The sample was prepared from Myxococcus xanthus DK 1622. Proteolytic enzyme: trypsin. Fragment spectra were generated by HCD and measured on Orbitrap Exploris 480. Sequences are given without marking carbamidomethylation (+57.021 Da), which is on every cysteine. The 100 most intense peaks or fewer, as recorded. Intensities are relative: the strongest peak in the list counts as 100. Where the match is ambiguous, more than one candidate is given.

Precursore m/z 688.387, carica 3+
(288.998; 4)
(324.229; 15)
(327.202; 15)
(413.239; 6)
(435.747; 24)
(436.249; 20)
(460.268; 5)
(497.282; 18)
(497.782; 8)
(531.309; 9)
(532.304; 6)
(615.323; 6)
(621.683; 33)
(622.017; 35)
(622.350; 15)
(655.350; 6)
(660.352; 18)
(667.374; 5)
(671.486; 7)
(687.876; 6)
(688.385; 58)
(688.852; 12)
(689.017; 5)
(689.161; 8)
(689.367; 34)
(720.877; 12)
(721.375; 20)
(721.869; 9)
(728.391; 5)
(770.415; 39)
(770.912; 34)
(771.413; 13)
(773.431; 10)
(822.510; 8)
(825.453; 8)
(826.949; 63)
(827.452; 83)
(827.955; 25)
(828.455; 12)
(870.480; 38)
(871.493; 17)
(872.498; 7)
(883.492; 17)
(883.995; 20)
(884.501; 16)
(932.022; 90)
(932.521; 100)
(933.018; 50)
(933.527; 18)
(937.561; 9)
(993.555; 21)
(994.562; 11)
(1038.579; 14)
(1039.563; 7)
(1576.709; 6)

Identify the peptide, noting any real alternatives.
* TVPLLVMRDPAPLEAWVR (99%)

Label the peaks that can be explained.
932.521 -> y16^2+ iso1, 932.022 -> y16^2+, 827.452 -> y14^2+ iso1, 826.949 -> y14^2+, 688.385 -> precursor^3+, 933.018 -> y16^2+ iso2, 770.415 -> y13^2+, 870.480 -> y7, 622.017 -> y16^3+ iso1, 770.912 -> y13^2+ iso1, 621.683 -> y16^3+, 827.955 -> y14^2+ iso2, 435.747 -> y7^2+, 883.995 -> y15^2+ iso1, 436.249 -> y7^2+ iso1, 721.375 -> y12^2+ iso1, 660.352 -> y5, 933.527 -> y16^2+ iso3, 883.492 -> y15^2+, 884.501 -> y15^2+ iso2, 324.229 -> internal PLL, 622.350 -> y16^3+ iso2, 1038.579 -> y9, 771.413 -> y13^2+ iso2, 828.455 -> y14^2+ iso3, 720.877 -> y12^2+, 773.431 -> y6, 531.309 -> y4, 655.350 -> y11^2+, 460.268 -> y3